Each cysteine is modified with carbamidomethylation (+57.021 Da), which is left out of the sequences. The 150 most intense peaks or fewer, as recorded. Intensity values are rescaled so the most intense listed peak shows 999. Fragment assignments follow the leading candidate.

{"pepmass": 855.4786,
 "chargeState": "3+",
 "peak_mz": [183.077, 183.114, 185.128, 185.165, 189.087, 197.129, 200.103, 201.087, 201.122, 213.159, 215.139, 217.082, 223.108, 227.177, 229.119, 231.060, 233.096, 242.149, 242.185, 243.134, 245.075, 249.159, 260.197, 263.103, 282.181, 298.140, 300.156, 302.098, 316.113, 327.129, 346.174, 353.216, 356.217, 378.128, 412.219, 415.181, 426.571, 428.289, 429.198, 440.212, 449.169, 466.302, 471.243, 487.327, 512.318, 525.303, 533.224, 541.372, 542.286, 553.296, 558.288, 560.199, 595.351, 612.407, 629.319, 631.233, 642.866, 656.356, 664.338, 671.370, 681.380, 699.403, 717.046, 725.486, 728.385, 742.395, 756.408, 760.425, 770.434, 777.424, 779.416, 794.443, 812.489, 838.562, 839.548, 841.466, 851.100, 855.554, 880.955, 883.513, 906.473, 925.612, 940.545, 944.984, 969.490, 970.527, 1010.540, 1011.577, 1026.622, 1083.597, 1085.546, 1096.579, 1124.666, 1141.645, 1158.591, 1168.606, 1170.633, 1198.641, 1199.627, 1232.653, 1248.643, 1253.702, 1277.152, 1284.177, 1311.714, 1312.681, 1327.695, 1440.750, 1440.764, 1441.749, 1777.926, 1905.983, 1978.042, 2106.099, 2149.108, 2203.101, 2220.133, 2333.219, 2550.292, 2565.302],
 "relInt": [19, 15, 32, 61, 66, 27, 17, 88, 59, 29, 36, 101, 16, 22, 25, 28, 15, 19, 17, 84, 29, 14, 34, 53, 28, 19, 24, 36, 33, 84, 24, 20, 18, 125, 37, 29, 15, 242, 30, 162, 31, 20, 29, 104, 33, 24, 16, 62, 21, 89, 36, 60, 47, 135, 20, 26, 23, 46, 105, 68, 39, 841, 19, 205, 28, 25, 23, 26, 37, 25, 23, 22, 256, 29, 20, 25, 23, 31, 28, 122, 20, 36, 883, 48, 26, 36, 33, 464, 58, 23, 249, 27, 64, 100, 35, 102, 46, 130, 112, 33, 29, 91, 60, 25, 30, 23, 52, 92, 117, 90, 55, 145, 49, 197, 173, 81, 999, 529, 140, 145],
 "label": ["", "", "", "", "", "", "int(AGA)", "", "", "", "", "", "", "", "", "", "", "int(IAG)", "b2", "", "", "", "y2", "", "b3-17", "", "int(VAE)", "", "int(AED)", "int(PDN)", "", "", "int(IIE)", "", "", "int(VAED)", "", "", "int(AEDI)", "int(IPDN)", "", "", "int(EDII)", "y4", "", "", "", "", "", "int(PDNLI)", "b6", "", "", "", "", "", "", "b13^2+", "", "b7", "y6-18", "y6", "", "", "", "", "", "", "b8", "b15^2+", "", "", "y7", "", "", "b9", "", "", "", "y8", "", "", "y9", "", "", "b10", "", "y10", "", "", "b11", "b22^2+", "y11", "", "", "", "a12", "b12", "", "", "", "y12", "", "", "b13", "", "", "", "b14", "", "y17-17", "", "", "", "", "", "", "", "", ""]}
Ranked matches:
1) LKGDSGIVAEDIIEIAGAIPDNLIK (99%)
Mods: none; Molecular formula: C114H194N28O38; Theoretical neutral mass: 2563.4109 Da; Matched intensity: 43%; Bonds covered: 18 of 24; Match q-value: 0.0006; Taxon: Nematostella vectensis; Precursor neutral mass: 2563.414 Da; Residues whose order the peaks leave open: L1-K2, G3-G6, P20-D21, I24-K25

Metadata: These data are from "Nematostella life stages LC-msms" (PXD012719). Material from Nematostella vectensis was analysed. Peptides were produced with trypsin as the protease. Instrument: Q Exactive. Where isotope peaks gave a fragment's charge, it was converted to its singly charged m/z.